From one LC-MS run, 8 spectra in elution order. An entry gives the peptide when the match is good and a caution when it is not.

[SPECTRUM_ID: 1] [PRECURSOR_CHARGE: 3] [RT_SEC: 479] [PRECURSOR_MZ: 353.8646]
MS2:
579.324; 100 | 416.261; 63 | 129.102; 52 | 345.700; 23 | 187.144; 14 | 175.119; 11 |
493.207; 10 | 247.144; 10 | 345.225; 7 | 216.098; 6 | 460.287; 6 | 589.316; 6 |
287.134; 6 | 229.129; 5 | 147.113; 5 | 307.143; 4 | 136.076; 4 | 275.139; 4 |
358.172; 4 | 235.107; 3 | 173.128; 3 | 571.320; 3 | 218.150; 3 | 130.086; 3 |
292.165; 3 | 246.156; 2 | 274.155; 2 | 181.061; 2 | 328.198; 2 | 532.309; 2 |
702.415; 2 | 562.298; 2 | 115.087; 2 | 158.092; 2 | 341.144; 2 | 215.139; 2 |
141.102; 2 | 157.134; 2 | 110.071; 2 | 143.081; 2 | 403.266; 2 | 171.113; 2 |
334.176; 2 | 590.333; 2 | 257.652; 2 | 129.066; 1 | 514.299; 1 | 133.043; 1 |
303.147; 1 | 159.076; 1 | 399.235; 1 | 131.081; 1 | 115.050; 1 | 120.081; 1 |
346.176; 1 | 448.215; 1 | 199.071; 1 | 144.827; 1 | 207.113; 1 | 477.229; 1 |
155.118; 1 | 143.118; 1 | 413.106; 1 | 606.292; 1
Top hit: SQAAIEK(gg)AK
Reliability: 90%
Other contenders: none close
PTMs: a diglycine remnant of ubiquitin on K7
Bonds covered: 6 of 8
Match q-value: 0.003
Annotated peaks: 129.102 = y1-H2O | 216.098 = b2 | 460.287 = y3 | 287.134 = b3 | 147.113 = y1 | 358.172 = b4 | 571.320 = y4-H2O | 218.150 = y2 | 130.086 = y1-NH3 | 702.415 = y5 | 341.144 = b4-NH3 | 199.071 = b2-NH3

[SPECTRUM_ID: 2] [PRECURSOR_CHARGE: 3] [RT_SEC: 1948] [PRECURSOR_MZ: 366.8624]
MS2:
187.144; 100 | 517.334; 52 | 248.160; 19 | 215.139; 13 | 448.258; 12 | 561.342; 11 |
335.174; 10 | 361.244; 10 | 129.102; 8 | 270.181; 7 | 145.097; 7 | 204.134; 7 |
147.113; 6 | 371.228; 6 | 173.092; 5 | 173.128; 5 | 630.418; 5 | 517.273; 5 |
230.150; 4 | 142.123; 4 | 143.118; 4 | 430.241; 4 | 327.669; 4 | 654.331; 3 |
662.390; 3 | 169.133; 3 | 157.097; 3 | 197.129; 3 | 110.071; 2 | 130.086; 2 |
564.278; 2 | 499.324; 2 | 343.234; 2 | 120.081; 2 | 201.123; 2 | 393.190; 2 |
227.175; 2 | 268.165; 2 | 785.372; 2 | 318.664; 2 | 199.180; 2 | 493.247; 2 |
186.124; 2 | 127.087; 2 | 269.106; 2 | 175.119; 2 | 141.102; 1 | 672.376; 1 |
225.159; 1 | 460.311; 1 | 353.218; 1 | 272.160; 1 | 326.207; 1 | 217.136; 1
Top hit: LSIMHSPSAR
Reliability: 90%
Other contenders: none close
PTMs: none
Bonds covered: 7 of 9
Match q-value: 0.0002
Species: Phaffia rhodozyma
Annotated peaks: 335.174 = b6++ | 173.128 = a2 | 517.273 = y5 | 430.241 = y4 | 327.669 = y6++ | 654.331 = y6 | 110.071 = immonium H | 201.123 = b2 | 393.190 = y7++ | 785.372 = y7 | 318.664 = y6-H2O++ | 493.247 = y9++ | 175.119 = y1

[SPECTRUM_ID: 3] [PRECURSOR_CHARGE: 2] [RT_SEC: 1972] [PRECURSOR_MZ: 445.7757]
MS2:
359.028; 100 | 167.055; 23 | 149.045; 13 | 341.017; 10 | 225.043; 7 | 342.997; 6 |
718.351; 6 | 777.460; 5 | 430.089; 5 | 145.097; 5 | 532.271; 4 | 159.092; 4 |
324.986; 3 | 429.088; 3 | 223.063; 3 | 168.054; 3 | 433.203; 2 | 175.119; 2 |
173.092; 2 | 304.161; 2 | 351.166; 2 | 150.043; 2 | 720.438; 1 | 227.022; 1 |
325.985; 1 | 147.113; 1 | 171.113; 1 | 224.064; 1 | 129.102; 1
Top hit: IGAK(gg)FLK
Reliability: 65%
Other contenders: LGALNKFK (25%)
More than one peptide fits the precursor and some of the fragments.
Annotated peaks for the leading candidate: 777.460 = y6 | 720.438 = y5 | 147.113 = y1 | 171.113 = b2 | 129.102 = y1-H2O

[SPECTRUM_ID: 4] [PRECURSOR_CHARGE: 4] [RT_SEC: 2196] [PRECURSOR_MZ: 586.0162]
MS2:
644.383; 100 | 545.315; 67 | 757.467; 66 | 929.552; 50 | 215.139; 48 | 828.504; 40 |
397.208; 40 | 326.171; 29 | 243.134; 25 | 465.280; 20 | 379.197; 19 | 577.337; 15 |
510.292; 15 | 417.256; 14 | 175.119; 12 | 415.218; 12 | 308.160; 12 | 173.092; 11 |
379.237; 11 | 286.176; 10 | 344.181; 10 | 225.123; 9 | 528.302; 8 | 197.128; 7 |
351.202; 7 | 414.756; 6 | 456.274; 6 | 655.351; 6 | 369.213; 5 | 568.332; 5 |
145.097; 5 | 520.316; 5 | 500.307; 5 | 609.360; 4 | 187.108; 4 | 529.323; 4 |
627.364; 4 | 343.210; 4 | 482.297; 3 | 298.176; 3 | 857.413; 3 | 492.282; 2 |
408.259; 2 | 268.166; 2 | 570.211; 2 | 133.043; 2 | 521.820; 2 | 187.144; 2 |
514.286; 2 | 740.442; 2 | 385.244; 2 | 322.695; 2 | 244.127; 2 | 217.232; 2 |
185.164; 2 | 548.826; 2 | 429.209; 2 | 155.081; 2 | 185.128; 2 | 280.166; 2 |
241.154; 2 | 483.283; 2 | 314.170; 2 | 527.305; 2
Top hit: QC(cam)YHC(cam)GGVGHIVSAC(cam)PSQPAR
Reliability: 60%
Other contenders: anything else (40%)
Annotated peaks: 175.119 = y1 | 655.351 = y6 | 343.210 = y3 | 570.211 = b10-NH3++ | 133.043 = immonium C(cam)

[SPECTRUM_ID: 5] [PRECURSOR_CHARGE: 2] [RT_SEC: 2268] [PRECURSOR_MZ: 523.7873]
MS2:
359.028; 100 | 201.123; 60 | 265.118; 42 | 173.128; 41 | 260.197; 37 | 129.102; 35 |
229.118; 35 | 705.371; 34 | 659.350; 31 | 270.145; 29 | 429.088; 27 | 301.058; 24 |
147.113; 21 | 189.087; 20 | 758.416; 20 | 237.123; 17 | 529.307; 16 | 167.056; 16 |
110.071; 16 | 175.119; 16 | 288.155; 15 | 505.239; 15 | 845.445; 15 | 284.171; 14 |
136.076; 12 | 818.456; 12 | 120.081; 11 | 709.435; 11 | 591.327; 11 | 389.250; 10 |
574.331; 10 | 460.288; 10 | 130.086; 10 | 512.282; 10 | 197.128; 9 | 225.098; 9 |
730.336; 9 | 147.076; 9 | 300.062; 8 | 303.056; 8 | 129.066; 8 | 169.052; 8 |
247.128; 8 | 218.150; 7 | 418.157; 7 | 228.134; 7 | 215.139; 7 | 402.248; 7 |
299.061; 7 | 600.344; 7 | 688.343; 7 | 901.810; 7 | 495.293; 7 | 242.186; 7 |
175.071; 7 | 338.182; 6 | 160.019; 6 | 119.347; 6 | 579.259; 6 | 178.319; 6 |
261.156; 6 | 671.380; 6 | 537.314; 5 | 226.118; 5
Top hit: DLINMAK(gg)K
Reliability: 99%
Other contenders: none close
PTMs: a diglycine remnant of ubiquitin on K7
Bonds covered: 6 of 7
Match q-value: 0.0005
Species: Phaffia rhodozyma
Annotated peaks: 201.123 = a2 | 129.102 = y1-H2O | 229.118 = b2 | 705.371 = y5 | 147.113 = y1 | 818.456 = y6 | 591.327 = y4 | 389.250 = y2 | 460.288 = y3 | 130.086 = y1-NH3 | 688.343 = y5-NH3

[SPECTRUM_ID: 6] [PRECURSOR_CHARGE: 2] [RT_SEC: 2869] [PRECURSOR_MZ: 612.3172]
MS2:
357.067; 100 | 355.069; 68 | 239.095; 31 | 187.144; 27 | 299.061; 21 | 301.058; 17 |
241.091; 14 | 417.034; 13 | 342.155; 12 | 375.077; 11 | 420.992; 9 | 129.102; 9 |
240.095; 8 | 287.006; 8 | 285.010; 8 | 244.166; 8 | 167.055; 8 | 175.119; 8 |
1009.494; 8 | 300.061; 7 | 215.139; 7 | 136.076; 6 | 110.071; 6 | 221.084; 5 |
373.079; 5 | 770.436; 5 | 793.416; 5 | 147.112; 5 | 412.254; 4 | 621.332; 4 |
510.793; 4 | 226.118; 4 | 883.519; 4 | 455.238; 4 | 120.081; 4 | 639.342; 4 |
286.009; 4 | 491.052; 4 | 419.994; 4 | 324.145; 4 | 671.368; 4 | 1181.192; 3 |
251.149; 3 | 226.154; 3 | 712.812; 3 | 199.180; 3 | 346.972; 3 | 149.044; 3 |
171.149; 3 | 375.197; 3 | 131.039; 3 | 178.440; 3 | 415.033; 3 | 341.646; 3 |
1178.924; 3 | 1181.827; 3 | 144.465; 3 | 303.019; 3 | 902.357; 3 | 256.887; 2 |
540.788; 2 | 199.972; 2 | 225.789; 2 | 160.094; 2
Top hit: TLSETAFVNNK
Reliability: 90%
Other contenders: none close
PTMs: none
Bonds covered: 5 of 10
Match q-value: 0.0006
Species: Phaffia rhodozyma
Annotated peaks: 187.144 = a2 | 129.102 = y1-H2O | 1009.494 = y9 | 215.139 = b2 | 793.416 = y7 | 147.112 = y1 | 621.332 = y5 | 120.081 = immonium F | 375.197 = y3

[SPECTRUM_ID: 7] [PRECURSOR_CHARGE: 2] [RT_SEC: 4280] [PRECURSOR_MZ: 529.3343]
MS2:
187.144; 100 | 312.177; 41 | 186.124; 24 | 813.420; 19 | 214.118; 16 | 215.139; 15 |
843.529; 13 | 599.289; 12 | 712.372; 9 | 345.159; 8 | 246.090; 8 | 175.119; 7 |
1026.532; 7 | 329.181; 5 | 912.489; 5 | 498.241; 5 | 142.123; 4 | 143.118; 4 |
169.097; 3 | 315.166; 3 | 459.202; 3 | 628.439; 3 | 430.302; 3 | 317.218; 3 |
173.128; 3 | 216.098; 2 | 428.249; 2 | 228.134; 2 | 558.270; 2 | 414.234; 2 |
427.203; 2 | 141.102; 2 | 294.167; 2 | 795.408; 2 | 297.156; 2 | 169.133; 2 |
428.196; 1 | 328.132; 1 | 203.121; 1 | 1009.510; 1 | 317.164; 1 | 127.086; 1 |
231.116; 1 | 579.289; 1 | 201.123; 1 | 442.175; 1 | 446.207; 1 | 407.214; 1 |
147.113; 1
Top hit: TISQVVIGLK
Reliability: 99%
Other contenders: none close
PTMs: none
Bonds covered: 5 of 9
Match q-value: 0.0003
Species: Phaffia rhodozyma
Annotated peaks: 187.144 = a2 | 215.139 = b2 | 843.529 = y8 | 315.166 = internal-SQV | 628.439 = y6 | 430.302 = y4 | 317.218 = y3 | 414.234 = internal-SQVV | 297.156 = internal-SQV-H2O | 147.113 = y1
Probably co-isolated: TINVMNVTLTADHR (3+), giving 175.119 = y1 | 312.177 = y2 | 329.181 = b3 | 427.203 = y3 | 428.249 = b4 | 498.241 = y4 | 599.289 = y5 | 712.372 = y6 | 813.420 = y7 | 912.489 = y8 | 1026.532 = y9

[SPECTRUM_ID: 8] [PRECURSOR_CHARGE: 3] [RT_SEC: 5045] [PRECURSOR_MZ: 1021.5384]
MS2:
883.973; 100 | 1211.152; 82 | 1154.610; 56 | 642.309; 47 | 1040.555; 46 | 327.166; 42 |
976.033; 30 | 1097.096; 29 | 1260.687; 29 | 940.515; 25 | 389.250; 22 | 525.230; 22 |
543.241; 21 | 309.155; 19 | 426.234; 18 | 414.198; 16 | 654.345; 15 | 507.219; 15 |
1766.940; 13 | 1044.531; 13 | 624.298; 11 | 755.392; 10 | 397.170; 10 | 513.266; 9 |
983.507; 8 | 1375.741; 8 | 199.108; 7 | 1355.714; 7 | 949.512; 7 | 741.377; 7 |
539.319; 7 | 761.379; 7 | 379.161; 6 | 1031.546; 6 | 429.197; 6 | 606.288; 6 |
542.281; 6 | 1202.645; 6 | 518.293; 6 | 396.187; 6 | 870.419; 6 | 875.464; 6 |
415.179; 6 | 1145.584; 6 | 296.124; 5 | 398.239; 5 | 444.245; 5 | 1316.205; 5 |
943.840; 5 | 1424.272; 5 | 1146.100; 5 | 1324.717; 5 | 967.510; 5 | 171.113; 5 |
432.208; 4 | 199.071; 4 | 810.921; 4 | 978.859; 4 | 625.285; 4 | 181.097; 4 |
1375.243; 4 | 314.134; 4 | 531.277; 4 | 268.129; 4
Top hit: (ac)-SSPTQVLDIEALPASRPITPSVNEEK(gg)K
Reliability: 90%
Other contenders: (ac)-SSPTQVLDIEALPASRPITPSVNEEKK(gg) (10%)
The fragments leave the site open.
PTMs: acetylation on the N-terminus and a diglycine remnant of ubiquitin on K26
Bonds covered: 17 of 26
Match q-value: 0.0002
Species: Phaffia rhodozyma
Annotated peaks for the leading candidate: 883.973 = y15++ | 1211.152 = y21++ | 1154.610 = y20++ | 642.309 = b6 | 1040.555 = y18++ | 327.166 = internal-PTQ | 976.033 = y17++ | 1097.096 = y19++ | 1260.687 = y22++ | 940.515 = y16++ | 389.250 = y2 | 525.230 = b5-H2O | 543.241 = b5 | 309.155 = internal-PTQ-H2O | 426.234 = internal-PTQV | 414.198 = internal-SPTQ | 654.345 = internal-PTQVLD | 1766.940 = y15 | 1044.531 = y8 | 624.298 = b6-H2O | 755.392 = b7 | 397.170 = b4-H2O | 983.507 = b9 | 1375.741 = y24++ M+1 | 199.108 = internal-PT | 1355.714 = y11 | 949.512 = y25+++ | 539.319 = internal-PTQVL | 761.379 = y5 | 1031.546 = y18-H2O++ | 429.197 = internal-DIEA | 1202.645 = y21-NH3++ | 518.293 = y3 | 870.419 = b8 | 875.464 = y15-NH3++ | 415.179 = b4 | 1145.584 = y9 | 296.124 = b3-H2O | 1316.205 = y23-NH3++ | 1146.100 = y20-NH3++ | 1324.717 = y23++ | 171.113 = internal-PT-CO | 199.071 = b2-H2O | 625.285 = b6-NH3 | 181.097 = internal-PT-H2O | 1375.243 = y24++ | 314.134 = b3

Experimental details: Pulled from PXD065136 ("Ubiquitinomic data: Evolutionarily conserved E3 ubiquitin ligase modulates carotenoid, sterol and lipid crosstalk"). Sample species: Phaffia rhodozyma. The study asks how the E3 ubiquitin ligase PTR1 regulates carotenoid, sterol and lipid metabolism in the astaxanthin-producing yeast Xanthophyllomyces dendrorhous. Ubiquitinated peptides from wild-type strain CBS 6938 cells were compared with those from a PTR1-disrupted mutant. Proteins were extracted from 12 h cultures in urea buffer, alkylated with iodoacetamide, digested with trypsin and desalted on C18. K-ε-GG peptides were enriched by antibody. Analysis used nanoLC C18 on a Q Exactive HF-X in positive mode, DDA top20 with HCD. Sample details: strain: CBS 6938; material: cells; time: 12 h culture; extract: K-ε-GG ubiquitin remnant peptide enrichment. Peptides were produced with trypsin as the protease. Instrument used: Q Exactive HF-X. Fragmentation used: HCD.